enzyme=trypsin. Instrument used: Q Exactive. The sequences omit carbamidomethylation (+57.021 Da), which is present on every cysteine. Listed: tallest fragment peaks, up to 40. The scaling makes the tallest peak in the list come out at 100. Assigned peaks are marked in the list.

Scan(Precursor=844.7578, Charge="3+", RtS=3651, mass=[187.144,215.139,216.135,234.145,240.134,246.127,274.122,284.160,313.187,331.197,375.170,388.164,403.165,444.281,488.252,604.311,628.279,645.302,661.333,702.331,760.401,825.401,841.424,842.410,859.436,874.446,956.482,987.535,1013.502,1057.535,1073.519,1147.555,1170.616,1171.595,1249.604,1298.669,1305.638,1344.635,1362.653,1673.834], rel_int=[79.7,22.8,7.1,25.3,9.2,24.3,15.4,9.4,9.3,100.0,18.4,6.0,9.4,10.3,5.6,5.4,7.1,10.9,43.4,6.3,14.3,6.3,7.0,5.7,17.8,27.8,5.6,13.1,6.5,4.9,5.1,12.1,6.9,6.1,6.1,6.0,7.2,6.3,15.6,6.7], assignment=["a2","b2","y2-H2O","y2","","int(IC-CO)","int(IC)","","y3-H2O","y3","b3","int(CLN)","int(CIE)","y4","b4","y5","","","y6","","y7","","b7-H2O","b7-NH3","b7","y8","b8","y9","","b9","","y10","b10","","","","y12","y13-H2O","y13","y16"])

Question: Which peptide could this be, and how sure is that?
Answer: TICIEKNPTLGGTCLNVGCIPSK [99%]